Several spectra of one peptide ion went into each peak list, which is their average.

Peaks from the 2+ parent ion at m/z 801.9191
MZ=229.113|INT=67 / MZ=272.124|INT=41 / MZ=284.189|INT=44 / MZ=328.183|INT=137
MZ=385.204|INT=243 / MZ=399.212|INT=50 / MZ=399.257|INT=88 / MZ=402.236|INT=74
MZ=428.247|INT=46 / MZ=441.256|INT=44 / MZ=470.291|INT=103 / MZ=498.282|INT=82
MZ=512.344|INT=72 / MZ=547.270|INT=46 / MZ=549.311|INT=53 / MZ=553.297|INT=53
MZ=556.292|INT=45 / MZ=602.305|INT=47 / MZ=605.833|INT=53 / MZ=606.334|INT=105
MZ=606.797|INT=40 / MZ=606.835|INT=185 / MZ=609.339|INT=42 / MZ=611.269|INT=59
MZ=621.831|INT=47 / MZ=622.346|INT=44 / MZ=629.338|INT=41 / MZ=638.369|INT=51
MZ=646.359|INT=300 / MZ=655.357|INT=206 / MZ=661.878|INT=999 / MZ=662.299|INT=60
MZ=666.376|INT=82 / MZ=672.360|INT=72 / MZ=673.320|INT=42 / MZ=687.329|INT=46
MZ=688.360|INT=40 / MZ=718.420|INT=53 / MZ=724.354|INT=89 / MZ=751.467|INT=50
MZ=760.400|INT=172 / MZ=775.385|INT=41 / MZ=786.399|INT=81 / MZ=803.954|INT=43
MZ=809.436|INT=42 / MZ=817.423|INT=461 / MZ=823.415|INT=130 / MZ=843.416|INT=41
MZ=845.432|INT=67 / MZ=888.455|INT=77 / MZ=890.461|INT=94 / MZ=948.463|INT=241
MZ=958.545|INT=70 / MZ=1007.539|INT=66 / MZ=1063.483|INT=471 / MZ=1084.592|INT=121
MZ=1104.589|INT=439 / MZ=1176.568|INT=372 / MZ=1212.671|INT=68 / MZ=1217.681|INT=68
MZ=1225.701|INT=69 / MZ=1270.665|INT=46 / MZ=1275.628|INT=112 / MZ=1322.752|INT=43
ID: IDVVIDMGNPFLNR 0.99
Molecular formula: C71H115N19O21S
Monoisotopic mass: 1601.8236 Da
Bond coverage: 10 of 13
What each peak is:
b2+	229.113
b3+	328.183
y3+	402.236
y4+	549.311
y5-NH3+	629.338
y5+	646.359
b6+	655.357
y6+	760.400
b7+	786.399
y7+	817.423
b8+	843.416
y8+	948.463
y9+	1063.483
y10+	1176.568
y11+	1275.628

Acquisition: Sample species: Zea mays. Fragmentation technique: CID.